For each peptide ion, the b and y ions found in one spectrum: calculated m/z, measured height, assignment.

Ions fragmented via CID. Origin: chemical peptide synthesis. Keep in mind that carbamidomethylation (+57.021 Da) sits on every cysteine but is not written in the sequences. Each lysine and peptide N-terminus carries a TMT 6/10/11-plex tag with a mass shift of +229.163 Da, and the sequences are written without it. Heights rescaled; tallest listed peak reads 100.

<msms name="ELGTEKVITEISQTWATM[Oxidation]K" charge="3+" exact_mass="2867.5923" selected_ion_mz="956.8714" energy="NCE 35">
<data>
<peak MZ="376.276" h="31" label="y1"/>
<peak MZ="523.311" h="8" label="y2"/>
<peak MZ="558.837" h="15" label="b6^2+"/>
<peak MZ="608.371" h="31" label="b7^2+"/>
<peak MZ="624.359" h="31" label="y3"/>
<peak MZ="664.913" h="54" label="b8^2+"/>
<peak MZ="695.396" h="38" label="y4"/>
<peak MZ="715.437" h="23" label="b9^2+"/>
<peak MZ="759.409" h="8" label="b5"/>
<peak MZ="770.898" h="15" label="y11^2+"/>
<peak MZ="779.958" h="62" label="b10^2+"/>
<peak MZ="836.500" h="62" label="b11^2+"/>
<peak MZ="876.974" h="8" label="y13^2+"/>
<peak MZ="880.016" h="38" label="b12^2+"/>
<peak MZ="881.475" h="62" label="y5"/>
<peak MZ="944.046" h="15" label="b13^2+"/>
<peak MZ="982.523" h="23" label="y6"/>
<peak MZ="994.569" h="100" label="b14^2+"/>
<peak MZ="1055.603" h="15" label="y14^2+"/>
<peak MZ="1087.609" h="38" label="b15^2+"/>
<peak MZ="1110.582" h="15" label="y7"/>
<peak MZ="1116.667" h="8" label="b6"/>
<peak MZ="1123.128" h="62" label="b16^2+"/>
<peak MZ="1173.651" h="23" label="b17^2+"/>
<peak MZ="1197.614" h="38" label="y8"/>
<peak MZ="1199.159" h="46" label="y17^2+"/>
<peak MZ="1215.735" h="8" label="b7"/>
<peak MZ="1247.169" h="15" label="b18^2+"/>
<peak MZ="1255.701" h="15" label="y18^2+"/>
<peak MZ="1310.698" h="15" label="y9"/>
<peak MZ="1328.819" h="8" label="b8"/>
<peak MZ="1439.740" h="8" label="y10"/>
<peak MZ="1540.788" h="8" label="y11"/>
</data>
</msms>

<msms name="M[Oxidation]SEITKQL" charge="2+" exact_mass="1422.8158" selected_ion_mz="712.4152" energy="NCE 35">
<data>
<peak MZ="260.160" h="4" label="y2"/>
<peak MZ="377.206" h="11" label="b1"/>
<peak MZ="416.279" h="1" label="y5^2+"/>
<peak MZ="464.238" h="4" label="b2"/>
<peak MZ="524.316" h="5" label="y7^2+"/>
<peak MZ="582.839" h="67" label="b6^2+"/>
<peak MZ="593.280" h="34" label="b3"/>
<peak MZ="617.418" h="25" label="y3"/>
<peak MZ="646.868" h="100" label="b7^2+"/>
<peak MZ="706.364" h="3" label="b4"/>
<peak MZ="718.466" h="20" label="y4"/>
<peak MZ="807.412" h="10" label="b5"/>
<peak MZ="831.550" h="42" label="y5"/>
<peak MZ="960.593" h="15" label="y6"/>
<peak MZ="1047.625" h="39" label="y7"/>
<peak MZ="1164.670" h="3" label="b6"/>
</data>
</msms>

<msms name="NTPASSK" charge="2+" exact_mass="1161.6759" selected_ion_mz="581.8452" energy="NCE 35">
<data>
<peak MZ="344.213" h="29" label="b1"/>
<peak MZ="359.718" h="1" label="y5^2+"/>
<peak MZ="376.276" h="12" label="y1"/>
<peak MZ="445.261" h="53" label="b2"/>
<peak MZ="463.308" h="11" label="y2"/>
<peak MZ="542.314" h="5" label="b3"/>
<peak MZ="550.340" h="23" label="y3"/>
<peak MZ="613.351" h="5" label="b4"/>
<peak MZ="621.377" h="6" label="y4"/>
<peak MZ="700.383" h="7" label="b5"/>
<peak MZ="718.430" h="100" label="y5"/>
<peak MZ="787.415" h="5" label="b6"/>
<peak MZ="819.477" h="22" label="y6"/>
</data>
</msms>

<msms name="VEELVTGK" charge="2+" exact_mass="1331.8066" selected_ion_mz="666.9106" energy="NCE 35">
<data>
<peak MZ="329.239" h="33" label="b1"/>
<peak MZ="376.276" h="19" label="y1"/>
<peak MZ="433.297" h="55" label="y2"/>
<peak MZ="458.281" h="48" label="b2"/>
<peak MZ="534.345" h="100" label="y3"/>
<peak MZ="587.324" h="77" label="b3"/>
<peak MZ="633.413" h="60" label="y4"/>
<peak MZ="700.408" h="71" label="b4"/>
<peak MZ="746.497" h="53" label="y5"/>
<peak MZ="799.476" h="81" label="b5"/>
<peak MZ="875.540" h="45" label="y6"/>
<peak MZ="900.524" h="29" label="b6"/>
<peak MZ="957.545" h="9" label="b7"/>
<peak MZ="1004.583" h="65" label="y7"/>
</data>
</msms>

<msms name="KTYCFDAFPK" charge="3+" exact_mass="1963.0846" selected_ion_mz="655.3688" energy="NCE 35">
<data>
<peak MZ="237.168" h="2" label="y2^2+"/>
<peak MZ="294.218" h="1" label="b1^2+"/>
<peak MZ="344.742" h="2" label="b2^2+"/>
<peak MZ="376.276" h="9" label="y1"/>
<peak MZ="426.273" h="5" label="b3^2+"/>
<peak MZ="473.328" h="61" label="y2"/>
<peak MZ="506.289" h="12" label="b4^2+"/>
<peak MZ="579.823" h="7" label="b5^2+"/>
<peak MZ="587.428" h="1" label="b1"/>
<peak MZ="620.397" h="10" label="y3"/>
<peak MZ="637.336" h="100" label="b6^2+"/>
<peak MZ="638.815" h="11" label="y8^2+"/>
<peak MZ="672.855" h="50" label="b7^2+"/>
<peak MZ="691.434" h="18" label="y4"/>
<peak MZ="746.389" h="37" label="b8^2+"/>
<peak MZ="806.461" h="4" label="y5"/>
<peak MZ="851.539" h="2" label="b3"/>
<peak MZ="953.529" h="2" label="y6"/>
<peak MZ="1113.560" h="1" label="y7"/>
<peak MZ="1273.665" h="1" label="b6"/>
<peak MZ="1344.702" h="1" label="b7"/>
<peak MZ="1491.771" h="1" label="b8"/>
</data>
</msms>

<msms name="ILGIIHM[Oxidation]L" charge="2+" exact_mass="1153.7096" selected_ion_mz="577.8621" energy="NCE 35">
<data>
<peak MZ="279.137" h="16" label="y2"/>
<peak MZ="343.254" h="4" label="b1"/>
<peak MZ="416.196" h="30" label="y3"/>
<peak MZ="438.797" h="100" label="b6^2+"/>
<peak MZ="456.338" h="10" label="b2"/>
<peak MZ="512.315" h="97" label="b7^2+"/>
<peak MZ="513.360" h="52" label="b3"/>
<peak MZ="529.280" h="9" label="y4"/>
<peak MZ="626.444" h="28" label="b4"/>
<peak MZ="699.386" h="3" label="y6"/>
<peak MZ="739.528" h="80" label="b5"/>
<peak MZ="812.470" h="4" label="y7"/>
<peak MZ="876.587" h="31" label="b6"/>
</data>
</msms>

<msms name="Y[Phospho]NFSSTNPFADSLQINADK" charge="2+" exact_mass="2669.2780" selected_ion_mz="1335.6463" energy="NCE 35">
<data>
<peak MZ="376.276" h="11" label="y1"/>
<peak MZ="473.200" h="8" label="b1"/>
<peak MZ="491.303" h="6" label="y2"/>
<peak MZ="562.340" h="7" label="y3"/>
<peak MZ="587.243" h="6" label="b2"/>
<peak MZ="616.838" h="3" label="y9^2+"/>
<peak MZ="652.356" h="1" label="y10^2+"/>
<peak MZ="676.383" h="33" label="y4"/>
<peak MZ="725.891" h="1" label="y11^2+"/>
<peak MZ="734.311" h="11" label="b3"/>
<peak MZ="774.417" h="2" label="y12^2+"/>
<peak MZ="789.467" h="20" label="y5"/>
<peak MZ="821.343" h="6" label="b4"/>
<peak MZ="881.962" h="2" label="y14^2+"/>
<peak MZ="908.375" h="4" label="b5"/>
<peak MZ="917.525" h="15" label="y6"/>
<peak MZ="925.478" h="2" label="y15^2+"/>
<peak MZ="968.994" h="5" label="y16^2+"/>
<peak MZ="1009.423" h="6" label="b6"/>
<peak MZ="1030.609" h="14" label="y7"/>
<peak MZ="1042.529" h="6" label="y17^2+"/>
<peak MZ="1099.550" h="16" label="y18^2+"/>
<peak MZ="1117.641" h="100" label="y8"/>
<peak MZ="1123.466" h="60" label="b7"/>
<peak MZ="1220.519" h="8" label="b8"/>
<peak MZ="1232.668" h="38" label="y9"/>
<peak MZ="1303.706" h="64" label="y10"/>
<peak MZ="1367.587" h="15" label="b9"/>
<peak MZ="1438.624" h="20" label="b10"/>
<peak MZ="1450.774" h="7" label="y11"/>
<peak MZ="1547.827" h="61" label="y12"/>
<peak MZ="1553.651" h="74" label="b11"/>
<peak MZ="1640.683" h="3" label="b12"/>
<peak MZ="1661.870" h="14" label="y13"/>
<peak MZ="1753.767" h="6" label="b13"/>
<peak MZ="1762.917" h="6" label="y14"/>
<peak MZ="1849.949" h="9" label="y15"/>
<peak MZ="1881.826" h="11" label="b14"/>
<peak MZ="1936.981" h="7" label="y16"/>
<peak MZ="1994.910" h="12" label="b15"/>
</data>
</msms>

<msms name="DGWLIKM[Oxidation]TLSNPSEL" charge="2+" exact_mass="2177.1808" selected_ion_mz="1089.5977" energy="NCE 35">
<data>
<peak MZ="345.197" h="13" label="b1"/>
<peak MZ="402.219" h="1" label="b2"/>
<peak MZ="445.229" h="7" label="y4"/>
<peak MZ="559.272" h="3" label="y5"/>
<peak MZ="588.298" h="10" label="b3"/>
<peak MZ="646.304" h="3" label="y6"/>
<peak MZ="659.883" h="2" label="b7^2+"/>
<peak MZ="701.382" h="16" label="b4"/>
<peak MZ="710.407" h="5" label="b8^2+"/>
<peak MZ="759.388" h="3" label="y7"/>
<peak MZ="766.949" h="14" label="b9^2+"/>
<peak MZ="795.952" h="1" label="y12^2+"/>
<peak MZ="810.465" h="14" label="b10^2+"/>
<peak MZ="814.466" h="15" label="b5"/>
<peak MZ="860.436" h="3" label="y8"/>
<peak MZ="867.487" h="100" label="b11^2+"/>
<peak MZ="916.013" h="4" label="b12^2+"/>
<peak MZ="917.503" h="2" label="y14^2+"/>
<peak MZ="959.529" h="18" label="b13^2+"/>
<peak MZ="1007.471" h="3" label="y9"/>
<peak MZ="1024.050" h="81" label="b14^2+"/>
<peak MZ="1171.724" h="10" label="b6"/>
<peak MZ="1318.759" h="5" label="b7"/>
<peak MZ="1364.729" h="9" label="y10"/>
<peak MZ="1419.807" h="3" label="b8"/>
<peak MZ="1477.813" h="4" label="y11"/>
<peak MZ="1532.891" h="6" label="b9"/>
<peak MZ="1590.897" h="3" label="y12"/>
<peak MZ="1619.923" h="4" label="b10"/>
<peak MZ="1733.966" h="10" label="b11"/>
<peak MZ="1833.998" h="8" label="y14"/>
</data>
</msms>